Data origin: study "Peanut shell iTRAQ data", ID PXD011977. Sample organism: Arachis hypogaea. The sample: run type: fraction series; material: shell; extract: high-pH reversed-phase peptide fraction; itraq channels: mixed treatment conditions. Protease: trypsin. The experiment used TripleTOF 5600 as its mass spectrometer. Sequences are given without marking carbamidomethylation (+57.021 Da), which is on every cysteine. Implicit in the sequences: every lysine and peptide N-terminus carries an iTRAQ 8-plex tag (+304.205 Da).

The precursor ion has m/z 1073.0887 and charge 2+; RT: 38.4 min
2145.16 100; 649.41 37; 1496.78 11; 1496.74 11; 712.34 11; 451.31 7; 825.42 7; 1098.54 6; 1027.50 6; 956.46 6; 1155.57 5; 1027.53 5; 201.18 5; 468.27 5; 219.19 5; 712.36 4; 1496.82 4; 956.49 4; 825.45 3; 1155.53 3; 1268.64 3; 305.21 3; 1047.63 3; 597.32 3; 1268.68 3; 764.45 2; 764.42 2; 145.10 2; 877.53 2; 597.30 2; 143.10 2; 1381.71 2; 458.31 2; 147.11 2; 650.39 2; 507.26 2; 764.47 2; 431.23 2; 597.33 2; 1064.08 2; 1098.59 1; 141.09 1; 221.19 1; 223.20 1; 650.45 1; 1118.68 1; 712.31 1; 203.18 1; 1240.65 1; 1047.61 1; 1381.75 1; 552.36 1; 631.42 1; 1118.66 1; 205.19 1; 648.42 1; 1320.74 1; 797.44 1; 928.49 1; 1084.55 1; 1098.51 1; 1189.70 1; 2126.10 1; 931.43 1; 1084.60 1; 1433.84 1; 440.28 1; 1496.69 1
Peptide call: YEDLMAAGIIDPTK (99%)
Modified residues: only the fixed ones; Chemical formula: C82[13C]14H157N21[15N]2O29S; Precursor error: -0.9 ppm; Bonds covered: 13 of 13; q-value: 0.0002; Order not shown by the fragments: none
Peak annotations: parent (2145.16), y3 (649.41), b11 (1496.74), b3 (712.34), y1 (451.31), b4 (825.42), b7 (1098.54), b6 (1027.50), b5 (956.46), b8 (1155.57), b1 (468.27), b9 (1268.64), cleaved tag (305.21), y7 (1047.63), b2 (597.32), y4 (764.45), y5 (877.53), parent-H2O++ (1064.08), y8 (1118.68), a9 (1240.65), b10 (1381.75), y2 (552.36), y3-H2O (631.42), y10 (1320.74), y9 (1189.70), y11 (1433.84), a1 (440.28)